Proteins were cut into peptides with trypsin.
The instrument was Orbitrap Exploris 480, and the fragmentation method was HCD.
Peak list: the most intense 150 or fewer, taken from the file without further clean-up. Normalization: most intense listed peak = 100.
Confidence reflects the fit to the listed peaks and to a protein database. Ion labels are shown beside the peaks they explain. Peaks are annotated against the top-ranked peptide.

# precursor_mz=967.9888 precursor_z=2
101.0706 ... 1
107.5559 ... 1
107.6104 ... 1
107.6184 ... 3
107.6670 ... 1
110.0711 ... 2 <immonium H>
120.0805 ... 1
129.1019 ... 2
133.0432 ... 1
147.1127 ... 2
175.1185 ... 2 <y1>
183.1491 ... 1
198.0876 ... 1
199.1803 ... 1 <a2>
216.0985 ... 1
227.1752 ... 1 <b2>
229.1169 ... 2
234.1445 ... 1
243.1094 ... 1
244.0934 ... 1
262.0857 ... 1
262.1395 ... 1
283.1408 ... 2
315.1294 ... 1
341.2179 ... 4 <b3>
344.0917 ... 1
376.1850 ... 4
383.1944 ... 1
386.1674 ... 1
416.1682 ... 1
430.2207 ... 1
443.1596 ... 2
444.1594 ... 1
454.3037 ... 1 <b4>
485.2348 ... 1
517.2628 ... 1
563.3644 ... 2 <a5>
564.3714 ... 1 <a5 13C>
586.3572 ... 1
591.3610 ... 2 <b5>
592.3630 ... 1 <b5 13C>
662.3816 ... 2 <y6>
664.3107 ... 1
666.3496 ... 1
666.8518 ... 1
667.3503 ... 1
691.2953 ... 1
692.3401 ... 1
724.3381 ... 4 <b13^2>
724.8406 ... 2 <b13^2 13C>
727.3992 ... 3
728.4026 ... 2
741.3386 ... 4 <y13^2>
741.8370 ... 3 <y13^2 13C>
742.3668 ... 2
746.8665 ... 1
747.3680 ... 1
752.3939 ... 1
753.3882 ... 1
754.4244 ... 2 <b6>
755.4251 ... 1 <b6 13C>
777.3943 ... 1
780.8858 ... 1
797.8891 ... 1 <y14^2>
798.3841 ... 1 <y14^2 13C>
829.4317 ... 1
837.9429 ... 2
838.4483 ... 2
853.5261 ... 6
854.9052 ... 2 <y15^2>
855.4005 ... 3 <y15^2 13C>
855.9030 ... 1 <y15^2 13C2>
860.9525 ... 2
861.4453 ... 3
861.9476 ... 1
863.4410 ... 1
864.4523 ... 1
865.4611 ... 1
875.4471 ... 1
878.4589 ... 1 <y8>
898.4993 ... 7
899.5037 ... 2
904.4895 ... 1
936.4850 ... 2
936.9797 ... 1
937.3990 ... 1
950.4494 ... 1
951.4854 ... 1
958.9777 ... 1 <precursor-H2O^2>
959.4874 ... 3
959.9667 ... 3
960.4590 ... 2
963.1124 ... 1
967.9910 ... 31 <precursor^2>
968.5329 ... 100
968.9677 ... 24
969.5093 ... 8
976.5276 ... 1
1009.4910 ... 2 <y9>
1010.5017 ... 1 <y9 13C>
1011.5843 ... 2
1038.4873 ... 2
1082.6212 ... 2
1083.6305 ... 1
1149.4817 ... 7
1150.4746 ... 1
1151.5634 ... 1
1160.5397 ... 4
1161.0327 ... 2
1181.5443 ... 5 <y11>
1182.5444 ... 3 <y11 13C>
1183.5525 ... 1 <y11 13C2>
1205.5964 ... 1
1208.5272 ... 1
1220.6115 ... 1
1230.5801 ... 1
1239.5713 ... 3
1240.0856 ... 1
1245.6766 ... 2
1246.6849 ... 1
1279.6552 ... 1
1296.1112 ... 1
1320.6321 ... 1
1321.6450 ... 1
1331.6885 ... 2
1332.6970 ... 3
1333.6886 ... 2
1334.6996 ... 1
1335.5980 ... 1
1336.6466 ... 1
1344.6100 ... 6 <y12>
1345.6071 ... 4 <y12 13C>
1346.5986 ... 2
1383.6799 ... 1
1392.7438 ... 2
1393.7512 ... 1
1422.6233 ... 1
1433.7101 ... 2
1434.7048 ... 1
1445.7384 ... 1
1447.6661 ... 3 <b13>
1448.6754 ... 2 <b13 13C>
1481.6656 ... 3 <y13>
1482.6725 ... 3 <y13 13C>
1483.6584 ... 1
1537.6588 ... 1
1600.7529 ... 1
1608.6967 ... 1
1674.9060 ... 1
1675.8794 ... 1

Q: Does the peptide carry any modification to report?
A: No, nothing to report.

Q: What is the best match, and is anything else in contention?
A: LINLHYGDMTDSSSLIR - almost certain, 99%

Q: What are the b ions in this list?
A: b2, b3, b4, b5, b6 and b13.